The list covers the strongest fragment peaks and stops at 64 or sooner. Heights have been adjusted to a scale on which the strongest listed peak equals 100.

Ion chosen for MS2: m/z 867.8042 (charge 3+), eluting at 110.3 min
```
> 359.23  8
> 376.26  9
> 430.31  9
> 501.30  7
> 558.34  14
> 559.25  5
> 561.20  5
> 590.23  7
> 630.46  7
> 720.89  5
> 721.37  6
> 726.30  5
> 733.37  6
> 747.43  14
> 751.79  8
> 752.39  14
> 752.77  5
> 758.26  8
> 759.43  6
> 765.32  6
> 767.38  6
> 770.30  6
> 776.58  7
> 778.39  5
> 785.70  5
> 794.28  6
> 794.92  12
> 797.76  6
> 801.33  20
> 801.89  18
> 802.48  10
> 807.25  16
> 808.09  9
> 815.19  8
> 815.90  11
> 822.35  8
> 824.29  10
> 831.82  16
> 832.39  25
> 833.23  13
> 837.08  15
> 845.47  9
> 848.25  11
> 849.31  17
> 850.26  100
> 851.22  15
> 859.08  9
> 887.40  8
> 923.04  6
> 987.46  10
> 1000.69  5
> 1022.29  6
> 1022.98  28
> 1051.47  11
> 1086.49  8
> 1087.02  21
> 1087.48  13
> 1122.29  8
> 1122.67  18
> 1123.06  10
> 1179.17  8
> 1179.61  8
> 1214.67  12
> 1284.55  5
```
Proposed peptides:
1. [+304.2071]-APGFVPAEGGAMIVLEEAGAALAR	90%
Modifications: a TMTpro tag on the N-terminus
Monoisotopic mass: 2600.3957 Da
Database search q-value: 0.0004
Protein match: Polyketide chain length factor (KY5_6668c, A0A291QJK1)
Position in protein: 224-247
Organism: Streptomyces formicae
Observed mass: 2600.391 Da
Order taken from the database: P2-V5, P6-I13, L22-R24
What each peak is:
359.23 y3
430.31 y4
501.30 y5
558.34 y6
887.40 y9
1000.69 y10
376.26 b1
776.58 b5
752.39 b13^2
801.33 b14^2
987.46 b17^2
1022.98 b18^2
1051.47 b19^2
1087.02 b20^2
1122.29 b21^2
845.47 a6
559.25 y6 M+1

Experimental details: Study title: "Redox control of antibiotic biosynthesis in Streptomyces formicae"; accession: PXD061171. Taxon: Streptomyces formicae. The sample: material: whole-cell biomass; medium: SFM agar; time: 5 days growth. Proteins were digested with trypsin. Instrument = Orbitrap Eclipse; fragmentation = CID. Fragment m/z values are accurate only to about 0.5.